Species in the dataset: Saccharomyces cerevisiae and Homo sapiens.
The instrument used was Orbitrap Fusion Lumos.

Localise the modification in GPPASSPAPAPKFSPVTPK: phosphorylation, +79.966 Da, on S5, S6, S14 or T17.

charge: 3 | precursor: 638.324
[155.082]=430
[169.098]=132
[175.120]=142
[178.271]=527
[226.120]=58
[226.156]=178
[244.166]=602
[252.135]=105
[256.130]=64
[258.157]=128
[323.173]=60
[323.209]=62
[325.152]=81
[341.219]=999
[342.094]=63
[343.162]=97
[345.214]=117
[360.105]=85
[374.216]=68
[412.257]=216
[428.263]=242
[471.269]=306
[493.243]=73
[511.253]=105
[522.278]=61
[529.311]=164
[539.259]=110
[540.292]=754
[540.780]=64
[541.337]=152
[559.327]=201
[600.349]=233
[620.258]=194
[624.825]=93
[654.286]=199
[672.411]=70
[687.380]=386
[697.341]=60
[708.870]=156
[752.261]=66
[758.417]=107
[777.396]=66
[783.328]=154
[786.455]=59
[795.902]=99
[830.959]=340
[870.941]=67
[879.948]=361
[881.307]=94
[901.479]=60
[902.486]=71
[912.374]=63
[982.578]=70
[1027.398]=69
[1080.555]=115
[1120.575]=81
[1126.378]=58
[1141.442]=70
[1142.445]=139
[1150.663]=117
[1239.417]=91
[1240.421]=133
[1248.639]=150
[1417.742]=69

Checked against y3 at 345.214 and y5 at 541.337: S14 fits, no fit for T17. Putting the modification on S14 matches y13++ at 708.870, y9 at 1080.555 and y11 at 1248.639; putting it on S6 does not. S14, not S5, is consistent with y13++ at 708.870, y9 at 1080.555 and y11 at 1248.639. The modified residue is S14: GPPASSPAPAPKFS(ph)PVTPK.

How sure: 99%
Fragment matches:
244.166	y2
155.082	b2
879.948	y17++
830.959	y17-H3PO4++
226.156	y2-H2O
708.870	y13++
541.337	y5
1248.639	y11
1150.663	y11-H3PO4
345.214	y3
1080.555	y9
252.135	b3
511.253	int(PASSPA)
795.902	y15++
343.162	int(PASS)
624.825	y11++
982.578	y9-H3PO4
870.941	y17-H2O++
540.780	y9++
256.130	int(PAS)
323.173	b4